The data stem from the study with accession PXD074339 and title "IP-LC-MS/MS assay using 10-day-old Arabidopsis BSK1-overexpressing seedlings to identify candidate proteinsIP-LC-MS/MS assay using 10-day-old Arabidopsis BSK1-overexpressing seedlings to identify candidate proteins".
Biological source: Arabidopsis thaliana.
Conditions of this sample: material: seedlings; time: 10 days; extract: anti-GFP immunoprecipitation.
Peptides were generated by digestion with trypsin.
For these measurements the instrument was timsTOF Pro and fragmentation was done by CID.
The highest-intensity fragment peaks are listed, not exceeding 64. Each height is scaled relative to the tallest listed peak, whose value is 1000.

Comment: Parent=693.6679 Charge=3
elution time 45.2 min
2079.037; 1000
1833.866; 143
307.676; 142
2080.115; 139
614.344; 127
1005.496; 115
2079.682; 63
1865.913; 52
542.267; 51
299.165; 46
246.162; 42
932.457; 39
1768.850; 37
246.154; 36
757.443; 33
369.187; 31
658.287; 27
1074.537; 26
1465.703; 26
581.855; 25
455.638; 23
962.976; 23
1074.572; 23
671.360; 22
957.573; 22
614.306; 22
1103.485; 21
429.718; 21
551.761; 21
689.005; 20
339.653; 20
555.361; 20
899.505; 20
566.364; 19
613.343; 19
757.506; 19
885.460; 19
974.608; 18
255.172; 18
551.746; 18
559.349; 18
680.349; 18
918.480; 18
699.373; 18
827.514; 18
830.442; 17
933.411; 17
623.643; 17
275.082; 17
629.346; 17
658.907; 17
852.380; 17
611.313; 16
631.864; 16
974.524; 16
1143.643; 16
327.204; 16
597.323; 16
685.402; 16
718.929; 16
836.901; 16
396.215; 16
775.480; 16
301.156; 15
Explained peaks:
246.15 → y2
299.17 → y5-NH3 2+
307.68 → y5 2+
429.72 → y7 2+
551.75 → y9-H2O 2+
597.32 → y5-NH3
611.31 → b10 2+
614.34 → y5
699.37 → b6
1005.50 → y8
1074.54 → b9
1103.49 → y9-NH3
1465.70 → b12
1768.85 → y15
1833.87 → b15
1865.91 → y16
2079.04 → prec
Candidate sequences: {"[+57.0215]-RPPGYAFLDFEDPRDAR": 0.40}
Observed mass: 2077.982 Da